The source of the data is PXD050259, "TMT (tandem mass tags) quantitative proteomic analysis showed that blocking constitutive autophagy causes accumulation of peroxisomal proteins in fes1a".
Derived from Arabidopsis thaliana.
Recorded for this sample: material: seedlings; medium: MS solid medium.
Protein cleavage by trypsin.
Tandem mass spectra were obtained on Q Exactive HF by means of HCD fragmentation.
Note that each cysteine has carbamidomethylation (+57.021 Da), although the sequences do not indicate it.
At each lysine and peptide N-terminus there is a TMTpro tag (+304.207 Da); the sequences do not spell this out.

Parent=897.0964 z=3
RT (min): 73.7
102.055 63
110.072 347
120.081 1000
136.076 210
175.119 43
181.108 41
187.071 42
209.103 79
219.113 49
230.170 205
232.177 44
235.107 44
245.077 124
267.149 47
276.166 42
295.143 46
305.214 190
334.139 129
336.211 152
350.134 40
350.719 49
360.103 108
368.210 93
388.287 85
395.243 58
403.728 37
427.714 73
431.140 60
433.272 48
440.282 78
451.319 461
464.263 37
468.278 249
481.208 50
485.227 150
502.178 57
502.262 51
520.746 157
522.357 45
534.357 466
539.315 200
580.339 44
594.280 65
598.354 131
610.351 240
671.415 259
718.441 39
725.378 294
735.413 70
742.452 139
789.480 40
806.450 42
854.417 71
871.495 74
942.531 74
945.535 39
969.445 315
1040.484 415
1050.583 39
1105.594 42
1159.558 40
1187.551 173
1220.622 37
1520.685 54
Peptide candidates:
* YAADEDAFFADYAEAHM(ox)K: 0.99
PTMs: oxidation on M17; Formula: C109[13C]14H175N23[15N]4O38S; Error: +0.4 ppm; Explained intensity: 84%; Bond coverage: 13 of 17; Observed mass: 2688.267 Da
Matched peaks:
102.055 → imm. E
110.072 → imm. H
120.081 → imm. F
136.076 → imm. Y
181.108 → internal AH-CO
187.071 → internal AD
209.103 → internal AH
219.113 → internal AF
235.107 → internal YA
245.077 → internal DE
267.149 → internal FF-CO
295.143 → internal FF
305.214 → intact tag
334.139 → internal DAF
336.211 → y3-CH4SO++
350.134 → internal ADY
360.103 → internal DED
368.210 → y3++
403.728 → y4++
431.140 → internal ADED
440.282 → a1
451.319 → y1
468.278 → b1
481.208 → internal DAFF
534.357 → y2-CH4SO
539.315 → b2
580.339 → y2-H2O
598.354 → y2
610.351 → b3
671.415 → y3-CH4SO
725.378 → b4
735.413 → y3
742.452 → y4-CH4SO
806.450 → y4
854.417 → b5
871.495 → y5-CH4SO
942.531 → y6-CH4SO
969.445 → b6
1040.484 → b7
1105.594 → y7-CH4SO
1159.558 → a8
1187.551 → b8
1220.622 → y8-CH4SO
1520.685 → b11